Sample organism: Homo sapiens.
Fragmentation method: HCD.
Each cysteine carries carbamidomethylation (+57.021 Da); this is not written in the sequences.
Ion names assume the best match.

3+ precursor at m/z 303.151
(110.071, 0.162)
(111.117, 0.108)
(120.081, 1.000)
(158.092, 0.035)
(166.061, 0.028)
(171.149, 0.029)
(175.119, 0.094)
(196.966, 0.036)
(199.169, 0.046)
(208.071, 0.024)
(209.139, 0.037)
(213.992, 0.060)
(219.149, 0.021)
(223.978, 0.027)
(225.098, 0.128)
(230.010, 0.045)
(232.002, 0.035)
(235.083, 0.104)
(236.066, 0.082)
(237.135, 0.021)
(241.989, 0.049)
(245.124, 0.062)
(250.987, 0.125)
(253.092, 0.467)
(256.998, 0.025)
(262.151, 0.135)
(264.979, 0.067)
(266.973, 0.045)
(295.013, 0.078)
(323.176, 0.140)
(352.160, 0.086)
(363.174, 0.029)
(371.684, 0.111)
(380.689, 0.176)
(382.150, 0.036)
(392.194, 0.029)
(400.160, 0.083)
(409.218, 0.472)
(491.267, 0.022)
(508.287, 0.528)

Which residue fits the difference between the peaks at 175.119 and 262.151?
The gap amounts to 87.032; the matching residue is serine (S) at residue mass 87.032.

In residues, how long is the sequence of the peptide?
7 residues.

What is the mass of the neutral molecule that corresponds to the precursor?
Applying (m/z − 1.00728) × 3 yields 906.431 Da.

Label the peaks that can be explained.
175.119 (y1), 262.151 (y2), 409.218 (y3), 508.287 (y4), 323.176 (y5 2+), 380.689 (y6 2+), 400.160 (b3), 158.092 (y1-NH3), 245.124 (y2-NH3), 392.194 (y3-NH3), 371.684 (y6-H2O 2+), 382.150 (b3-H2O), 209.139 (int. HV-CO), 225.098 (int. DH-CO), 237.135 (int. HV), 253.092 (int. DH), 352.160 (int. DHV), 110.071 (Imm-H), 120.081 (Imm-F)

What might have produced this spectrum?
FDHVFSR
Conf.: firm, 99%
Competing matches: -

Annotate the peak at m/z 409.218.
Ion: y3. m/z: 409.218. Corresponds to the last 3 residues (FSR), charge 1+.